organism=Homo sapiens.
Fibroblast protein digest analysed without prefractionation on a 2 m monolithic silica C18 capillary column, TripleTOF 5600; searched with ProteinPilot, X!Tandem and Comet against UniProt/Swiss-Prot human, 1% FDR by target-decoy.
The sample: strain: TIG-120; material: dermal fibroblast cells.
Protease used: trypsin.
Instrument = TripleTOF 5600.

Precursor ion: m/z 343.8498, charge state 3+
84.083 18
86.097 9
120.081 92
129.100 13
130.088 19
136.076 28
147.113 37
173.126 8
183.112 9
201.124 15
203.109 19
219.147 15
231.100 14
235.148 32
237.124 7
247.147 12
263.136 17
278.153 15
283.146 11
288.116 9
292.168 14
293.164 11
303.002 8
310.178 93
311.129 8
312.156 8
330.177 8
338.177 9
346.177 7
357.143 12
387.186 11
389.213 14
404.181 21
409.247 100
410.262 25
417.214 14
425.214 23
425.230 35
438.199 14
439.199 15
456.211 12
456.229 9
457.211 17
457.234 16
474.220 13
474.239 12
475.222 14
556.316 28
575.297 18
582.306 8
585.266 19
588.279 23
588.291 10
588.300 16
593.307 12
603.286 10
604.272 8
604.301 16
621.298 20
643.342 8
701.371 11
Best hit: VTEGSFVYK (firm, 99%)
PTMs: none | Calculated monoisotopic mass: 1028.5179 Da | Error: +9.4 ppm | Bond coverage: 7 of 8 | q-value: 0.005 | From protein: Rab GDP dissociation inhibitor beta (GDI2, P50395) | Residues: 104-112 | Observed mass: 1028.528 Da
Interpreted peaks:
- imm K-NH3, 84.083
- imm F, 120.081
- y(1)-H2O+, 129.100
- y(1)-NH3+, 130.088
- imm Y, 136.076
- y(1)+, 147.113
- a(2)+, 173.126
- b(2)-H2O+, 183.112
- b(2)+, 201.124
- int(FV-CO), 219.147
- int(TE), 231.100
- int(VY-CO), 235.148
- int(FV), 247.147
- int(VY), 263.136
- int(TEG), 288.116
- y(2)-H2O+, 292.168
- y(2)+, 310.178
- b(3)-H2O+, 312.156
- b(3)+, 330.177
- precursor-NH3+++, 338.177
- b(4)+, 387.186
- y(3)+, 409.247
- b(5)-H2O+, 456.211
- y(8)-NH3++, 457.211
- b(5)+, 474.220
- y(4)+, 556.316
- b(6)-H2O+, 603.286
- b(6)+, 621.298
- y(5)+, 643.342